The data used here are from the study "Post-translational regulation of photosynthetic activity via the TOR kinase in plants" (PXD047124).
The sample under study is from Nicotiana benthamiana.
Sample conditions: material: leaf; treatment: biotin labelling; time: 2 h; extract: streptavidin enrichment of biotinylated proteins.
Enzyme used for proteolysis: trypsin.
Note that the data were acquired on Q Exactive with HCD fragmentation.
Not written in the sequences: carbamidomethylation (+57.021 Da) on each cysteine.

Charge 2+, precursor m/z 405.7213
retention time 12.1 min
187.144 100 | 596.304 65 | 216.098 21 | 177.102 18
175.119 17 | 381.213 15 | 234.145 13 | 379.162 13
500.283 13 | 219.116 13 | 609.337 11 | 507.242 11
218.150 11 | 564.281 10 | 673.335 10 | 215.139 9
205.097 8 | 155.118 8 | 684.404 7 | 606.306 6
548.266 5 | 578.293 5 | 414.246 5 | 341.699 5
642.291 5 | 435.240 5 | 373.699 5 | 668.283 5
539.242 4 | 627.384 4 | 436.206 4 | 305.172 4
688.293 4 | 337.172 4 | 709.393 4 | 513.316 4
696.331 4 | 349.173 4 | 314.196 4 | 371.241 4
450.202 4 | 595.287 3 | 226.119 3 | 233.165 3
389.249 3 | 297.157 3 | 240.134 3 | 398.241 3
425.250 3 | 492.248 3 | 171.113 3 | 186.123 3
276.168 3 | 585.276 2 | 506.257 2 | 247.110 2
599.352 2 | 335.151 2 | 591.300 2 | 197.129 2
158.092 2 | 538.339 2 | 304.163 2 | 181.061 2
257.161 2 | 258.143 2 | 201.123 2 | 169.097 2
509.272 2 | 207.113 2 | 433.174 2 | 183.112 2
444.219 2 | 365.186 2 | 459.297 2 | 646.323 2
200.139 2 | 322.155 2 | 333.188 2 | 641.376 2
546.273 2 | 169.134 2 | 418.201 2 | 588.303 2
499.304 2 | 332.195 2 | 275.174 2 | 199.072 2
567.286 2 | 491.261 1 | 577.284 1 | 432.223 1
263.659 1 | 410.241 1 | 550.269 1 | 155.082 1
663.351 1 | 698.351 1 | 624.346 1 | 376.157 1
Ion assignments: 218.15 y2 +AK; 381.21 y3 +Y; 509.27 y4 +Q; 596.30 y5 +S; 709.39 y6 +I; 215.14 b2 +TI; 200.14 y2-18; 201.12 y2-17; 491.26 y4-18; 492.25 y4-17; 578.29 y5-18; 197.13 b2-18; 646.32 b6-18; 187.14 a2; 379.16 internal SQY; 450.20 internal SQYA
First choice: TISQYAK [fairly high, 95%]
PTMs: none
Bonds covered: 5 of 6
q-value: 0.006